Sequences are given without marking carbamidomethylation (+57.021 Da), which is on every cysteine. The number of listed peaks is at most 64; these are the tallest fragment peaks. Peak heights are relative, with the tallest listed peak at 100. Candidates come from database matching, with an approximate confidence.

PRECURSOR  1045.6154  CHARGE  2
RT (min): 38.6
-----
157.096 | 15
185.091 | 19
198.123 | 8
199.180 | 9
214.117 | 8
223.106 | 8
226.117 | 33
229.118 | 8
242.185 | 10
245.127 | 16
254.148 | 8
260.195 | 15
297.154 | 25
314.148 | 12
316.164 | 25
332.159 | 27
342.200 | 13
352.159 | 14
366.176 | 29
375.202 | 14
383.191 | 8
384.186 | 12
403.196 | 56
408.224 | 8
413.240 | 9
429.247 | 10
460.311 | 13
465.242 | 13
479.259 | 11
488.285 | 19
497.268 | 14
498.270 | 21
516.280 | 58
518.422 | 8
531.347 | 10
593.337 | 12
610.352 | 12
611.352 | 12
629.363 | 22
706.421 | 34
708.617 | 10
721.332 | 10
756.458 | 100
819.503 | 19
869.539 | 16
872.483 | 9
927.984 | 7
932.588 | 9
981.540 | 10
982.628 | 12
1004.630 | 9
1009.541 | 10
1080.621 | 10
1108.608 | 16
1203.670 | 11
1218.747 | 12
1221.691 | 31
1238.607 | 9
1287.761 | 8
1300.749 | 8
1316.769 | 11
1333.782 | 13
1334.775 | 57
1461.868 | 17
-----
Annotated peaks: 260.195 is y2; 460.311 is y4; 531.347 is y5; 756.458 is y7; 869.539 is y8; 982.628 is y9; 1218.747 is y11; 1333.782 is y12; 1461.868 is y13; 185.091 is b2; 332.159 is b3; 403.196 is b4; 516.280 is b5; 629.363 is b6; 872.483 is b8; 1009.541 is b9; 1108.608 is b10; 1221.691 is b11; 611.352 is b11^2+; 1334.775 is b12; 242.185 is y2-H2O; 314.148 is b3-H2O; 498.270 is b5-H2O; 1316.769 is b12-H2O; 157.096 is a2; 375.202 is a4; 488.285 is a5; 981.540 is a9; 1080.621 is a10; 198.123 is PQ-CO internal; 226.117 is PQ internal; 245.127 is PF internal; 297.154 is PQA internal; 316.164 is PFA internal; 352.159 is DHV internal; 384.186 is PQAS internal; 429.247 is PFAL internal; 465.242 is DHVL internal; 497.268 is PQASL internal; 610.352 is PQASLL internal
Proposed peptide: SPFALIKDHVLLPQASLLK
Assignment confidence: 99%
Mods: none; Calculated mass: 2089.2299 Da; Explained intensity: 75%; Cleavages seen: 14 of 18; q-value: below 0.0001; From protein: HipA-like kinase domain-containing protein (Fjoh_2564, A5FGT1); Location: 177-195; Stretches of unproven order: S1-P2, P13-Q14, S16-L17, L18-K19

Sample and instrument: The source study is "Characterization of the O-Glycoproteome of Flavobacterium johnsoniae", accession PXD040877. This sample is of Flavobacterium johnsoniae UW101 origin. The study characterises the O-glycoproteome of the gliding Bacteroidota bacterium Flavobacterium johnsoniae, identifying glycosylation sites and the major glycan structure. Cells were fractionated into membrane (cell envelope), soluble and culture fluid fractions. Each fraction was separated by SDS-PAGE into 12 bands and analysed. Recorded for this sample: strain: UW101; material: soluble fraction; extract: SDS-PAGE gel bands, trypsin digest. Enzyme: trypsin. Acquired on Orbitrap Fusion Lumos.